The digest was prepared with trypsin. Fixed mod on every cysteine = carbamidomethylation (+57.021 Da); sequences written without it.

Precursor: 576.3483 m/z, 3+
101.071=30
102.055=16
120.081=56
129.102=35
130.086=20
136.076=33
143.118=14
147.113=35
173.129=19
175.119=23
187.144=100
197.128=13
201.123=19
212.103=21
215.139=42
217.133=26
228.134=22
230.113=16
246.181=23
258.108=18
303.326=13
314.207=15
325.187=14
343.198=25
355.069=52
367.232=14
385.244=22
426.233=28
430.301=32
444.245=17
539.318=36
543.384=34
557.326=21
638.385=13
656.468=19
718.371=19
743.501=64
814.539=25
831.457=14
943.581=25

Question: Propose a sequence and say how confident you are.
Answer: TLQTIVQEASLLAIVK, almost certain

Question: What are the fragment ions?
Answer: 187.14: a2 | 743.50: y7 | 215.14: b2 | 539.32: b5-H2O | 147.11: y1 | 129.10: y1-H2O | 543.38: y5 | 430.30: y4 | 101.07: immonium Q | 426.23: b4-H2O | 943.58: y9 | 814.54: y8 | 343.20: b3 | 246.18: y2 | 228.13: internal VQ | 385.24: internal ASLL | 212.10: internal QT-H2O | 557.33: b5 | 130.09: y1-NH3 | 656.47: y6 | 201.12: internal SL | 173.13: internal SL-CO | 258.11: internal QE | 444.25: b4 | 102.06: immonium E | 230.11: internal QT | 314.21: internal TIV | 325.19: b3-H2O | 638.39: b6-H2O | 197.13: b2-H2O

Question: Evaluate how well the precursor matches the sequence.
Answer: The calculated m/z is 576.3486, so the error is -0.6 ppm.

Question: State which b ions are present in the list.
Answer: b2, b3, b4 and b5.

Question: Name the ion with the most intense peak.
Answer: The peak at m/z 187.144 comes from a2, that is, the first 2 residues (TL), charge 1+, minus CO.

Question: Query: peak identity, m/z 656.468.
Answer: Identity of m/z 656.468: y6 - the last 6 residues (LLAIVK), charge 1+.